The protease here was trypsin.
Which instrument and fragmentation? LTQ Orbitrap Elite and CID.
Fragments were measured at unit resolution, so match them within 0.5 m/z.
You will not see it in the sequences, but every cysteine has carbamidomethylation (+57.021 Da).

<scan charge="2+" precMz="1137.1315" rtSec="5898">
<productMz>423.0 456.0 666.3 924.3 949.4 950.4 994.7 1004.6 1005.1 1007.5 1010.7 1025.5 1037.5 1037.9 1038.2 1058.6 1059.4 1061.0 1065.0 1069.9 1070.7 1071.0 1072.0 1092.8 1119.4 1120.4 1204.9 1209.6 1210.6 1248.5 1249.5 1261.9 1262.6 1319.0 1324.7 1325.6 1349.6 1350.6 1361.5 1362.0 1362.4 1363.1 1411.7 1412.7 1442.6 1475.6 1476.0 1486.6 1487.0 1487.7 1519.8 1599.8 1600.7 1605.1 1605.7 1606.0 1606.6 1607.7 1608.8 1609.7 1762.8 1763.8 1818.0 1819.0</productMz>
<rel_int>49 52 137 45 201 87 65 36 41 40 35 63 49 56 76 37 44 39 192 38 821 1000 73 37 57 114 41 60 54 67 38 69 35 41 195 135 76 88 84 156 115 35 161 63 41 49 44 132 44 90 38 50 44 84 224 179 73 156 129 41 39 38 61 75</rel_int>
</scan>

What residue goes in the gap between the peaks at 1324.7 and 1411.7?
The gap amounts to 87.0; the matching residue is serine (S) at residue mass 87.0.

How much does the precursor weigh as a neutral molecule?
In daltons, 2272.248, from (m/z − 1.00728) × 2.

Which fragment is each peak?
y4 (456.0) | y6 (666.3) | y9 (949.4) | y12 (1248.5) | y13 (1349.6) | y14 (1486.6) | y15 (1599.8) | y16 (1762.8) | b8 (924.3) | b9 (1025.5) | b11 (1209.6) | b12 (1324.7) | b13 (1411.7) | b15 (1607.7) | b17 (1818.0) | b9-H2O (1007.5) | b10-H2O (1120.4) | y9 13C (950.4) | b11 13C (1210.6) | y12 13C (1249.5) | b12 13C (1325.6) | b13 13C (1412.7) | y15 13C (1600.7) | b15 13C (1608.8) | y16 13C (1763.8) | b17 13C (1819.0)

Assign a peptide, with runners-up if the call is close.
ANVILYLHTLADSPVPLPDPK
How sure: firm

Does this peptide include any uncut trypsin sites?
Zero missed sites.

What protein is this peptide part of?
Cytochrome c (GGE66_002845, A0A7W9ZUD5, Rhizobium leguminosarum), residues 164 to 184; it is shared, with other genes numbering 4.